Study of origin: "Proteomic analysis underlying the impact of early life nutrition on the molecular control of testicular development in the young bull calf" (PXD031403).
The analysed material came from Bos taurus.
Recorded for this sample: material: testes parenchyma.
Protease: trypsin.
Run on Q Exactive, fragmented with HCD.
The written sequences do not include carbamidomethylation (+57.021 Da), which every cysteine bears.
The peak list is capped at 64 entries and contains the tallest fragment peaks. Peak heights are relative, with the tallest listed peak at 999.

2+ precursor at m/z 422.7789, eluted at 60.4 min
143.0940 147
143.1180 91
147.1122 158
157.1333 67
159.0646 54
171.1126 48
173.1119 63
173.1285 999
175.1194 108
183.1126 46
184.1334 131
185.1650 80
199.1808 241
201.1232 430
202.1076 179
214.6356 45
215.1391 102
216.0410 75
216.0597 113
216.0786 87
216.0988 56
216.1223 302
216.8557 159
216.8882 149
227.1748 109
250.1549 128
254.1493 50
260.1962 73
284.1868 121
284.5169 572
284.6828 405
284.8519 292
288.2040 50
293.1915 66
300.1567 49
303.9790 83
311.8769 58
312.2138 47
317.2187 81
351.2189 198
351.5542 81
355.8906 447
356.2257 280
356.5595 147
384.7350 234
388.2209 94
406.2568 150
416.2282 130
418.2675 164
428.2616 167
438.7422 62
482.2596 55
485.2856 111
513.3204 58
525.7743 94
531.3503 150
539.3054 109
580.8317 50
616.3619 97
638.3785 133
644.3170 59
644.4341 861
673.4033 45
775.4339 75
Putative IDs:
* TVLLTGLK | almost certain
Formula: C39H73N9O11
Theoretical neutral mass: 843.5430 Da
Cleavages seen: 6 of 7
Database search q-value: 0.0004
Protein: N-myc-interactor (NMI, Q3ZCL3)
Location: 257-264
Neutral mass: 843.543 Da
Order not fixed by the main ion series: T1-V2
Peak identities: [(173.1285, "a2"), (644.4341, "y6"), (201.1232, "b2"), (418.2675, "y4"), (147.1122, "y1"), (531.3503, "y5"), (317.2187, "y3"), (260.1962, "y2"), (183.1126, "b2-H2O")]